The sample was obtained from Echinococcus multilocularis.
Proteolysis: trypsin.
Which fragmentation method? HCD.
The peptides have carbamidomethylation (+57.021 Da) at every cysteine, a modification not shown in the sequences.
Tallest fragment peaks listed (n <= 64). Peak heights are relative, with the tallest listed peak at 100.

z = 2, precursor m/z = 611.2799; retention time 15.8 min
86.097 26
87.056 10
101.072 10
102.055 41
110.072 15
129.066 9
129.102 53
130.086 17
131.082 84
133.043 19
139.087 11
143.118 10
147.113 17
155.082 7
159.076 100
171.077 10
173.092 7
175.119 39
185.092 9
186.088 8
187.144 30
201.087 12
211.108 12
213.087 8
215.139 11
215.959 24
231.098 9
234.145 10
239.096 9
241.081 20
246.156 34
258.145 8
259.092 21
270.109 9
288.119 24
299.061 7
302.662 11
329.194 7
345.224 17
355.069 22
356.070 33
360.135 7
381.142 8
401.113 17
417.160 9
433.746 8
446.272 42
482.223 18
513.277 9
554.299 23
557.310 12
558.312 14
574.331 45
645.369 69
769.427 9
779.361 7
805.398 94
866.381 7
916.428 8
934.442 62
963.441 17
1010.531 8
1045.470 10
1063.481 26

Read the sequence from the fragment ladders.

With a charge of 2+, the precursor at m/z 611.2799 amounts to 1220.545 Da as a neutral molecule.

Stepping through the y ions from the C-terminus, beginning from water plus a proton (19.018):
y1 175.119: +156.101 = R
y2 246.156: +71.037 = A
y3 345.224: +99.068 = V
y4 446.272: +101.048 = T
y5 574.331: +128.059 = Q
y6 645.369: +71.038 = A
y7 805.398: +160.029 = C(+57.02)
y8 934.442: +129.044 = E
y9 1063.481: +129.039 = E
The last y ion falls 158.07 short of MH+, which corresponds to possibly A + S, or G + T

The b series goes from the N-terminus, and its starting value is a proton (1.007):
b2 159.076: +158.069 = possibly A + S, or G + T
b3 288.119: +129.043 = E
b4 417.160: +129.041 = E

Result: {158.069}EECAQTVAR, incomplete where a mass is shown.

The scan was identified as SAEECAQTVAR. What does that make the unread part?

SA accounts for the 158.069 gap (calc. 158.069).
Its calculated mass is 1220.546 Da, and the precursor gives 1220.545.

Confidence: secure
Marked peaks: 175.119 -> y1, 246.156 -> y2, 345.224 -> y3, 446.272 -> y4, 574.331 -> y5, 645.369 -> y6, 805.398 -> y7, 934.442 -> y8, 1063.481 -> y9, 159.076 -> b2, 288.119 -> b3, 417.160 -> b4, 916.428 -> y8-H2O, 1045.470 -> y9-H2O, 270.109 -> b3-H2O, 131.082 -> a2, 173.092 -> AE-CO internal, 201.087 -> AE internal, 231.098 -> EE-CO internal, 241.081 -> EE-H2O internal, 259.092 -> EE internal, 360.135 -> CAQ internal, 101.072 -> imm(Q), 102.055 -> imm(E), 133.043 -> imm(C(cam))